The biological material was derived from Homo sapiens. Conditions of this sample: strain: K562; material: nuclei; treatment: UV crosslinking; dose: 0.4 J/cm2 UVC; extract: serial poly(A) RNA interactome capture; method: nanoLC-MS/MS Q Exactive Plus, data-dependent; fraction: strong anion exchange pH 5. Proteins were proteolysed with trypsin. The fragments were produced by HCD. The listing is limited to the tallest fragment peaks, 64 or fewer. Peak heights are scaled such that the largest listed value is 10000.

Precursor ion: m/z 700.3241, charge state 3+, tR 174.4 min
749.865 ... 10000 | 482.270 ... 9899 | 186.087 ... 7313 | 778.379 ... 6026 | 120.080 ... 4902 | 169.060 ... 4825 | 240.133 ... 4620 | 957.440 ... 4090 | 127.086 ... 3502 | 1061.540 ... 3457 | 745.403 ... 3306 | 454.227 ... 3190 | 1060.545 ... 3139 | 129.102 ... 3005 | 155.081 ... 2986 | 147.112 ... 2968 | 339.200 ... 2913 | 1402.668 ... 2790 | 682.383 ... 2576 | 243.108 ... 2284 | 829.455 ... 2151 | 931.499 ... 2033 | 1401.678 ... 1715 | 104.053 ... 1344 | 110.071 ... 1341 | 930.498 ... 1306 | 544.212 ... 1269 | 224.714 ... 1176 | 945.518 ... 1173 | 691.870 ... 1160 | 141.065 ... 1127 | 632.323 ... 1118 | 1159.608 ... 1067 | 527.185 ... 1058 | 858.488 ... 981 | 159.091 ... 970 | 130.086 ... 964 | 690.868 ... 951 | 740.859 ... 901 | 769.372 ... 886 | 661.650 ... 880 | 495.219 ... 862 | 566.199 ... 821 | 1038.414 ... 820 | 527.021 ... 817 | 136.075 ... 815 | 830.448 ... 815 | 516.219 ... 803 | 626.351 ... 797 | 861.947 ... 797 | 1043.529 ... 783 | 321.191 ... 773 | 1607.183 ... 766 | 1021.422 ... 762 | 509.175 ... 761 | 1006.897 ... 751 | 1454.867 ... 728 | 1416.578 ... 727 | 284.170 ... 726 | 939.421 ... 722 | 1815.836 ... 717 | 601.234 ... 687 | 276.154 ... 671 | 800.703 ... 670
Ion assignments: y1 at 147.112; y2 at 284.170; y4 at 482.270; y6 at 682.383; y7 at 829.455; y8 at 930.498; y9 at 1061.540; y13 at 1401.678; y14 2+ at 749.865; y15 2+ at 778.379; y18 2+ at 957.440; b2 at 186.087; b3 at 243.108; b5 at 544.212; b6 at 601.234; b11 at 1038.414; y1-H2O at 129.102; y1-NH3 at 130.086; y9-H2O at 1043.529; y14-H2O 2+ at 740.859; y15-H2O 2+ at 769.372; b2-NH3 at 169.060; b5-NH3 at 527.185; a5 at 516.219; int(GP-CO) at 127.086; int(GP) at 155.081; M immonium at 104.053; H immonium at 110.071; F immonium at 120.080; W immonium at 159.091
Candidate peptides: {"GQGN[Deamidated]WGPPGGEMTFSIPTHK": "confident"}
Molecular formula: C93H135N25O29S
Calculated monoisotopic mass: 2097.9578 Da
Error: -3.5 ppm
Explained intensity: 65%
Source protein: Far upstream element-binding protein 2 (KHSRP, Q92945)
Position in protein: 416-435
Species: Homo sapiens
Observed mass: 2097.950 Da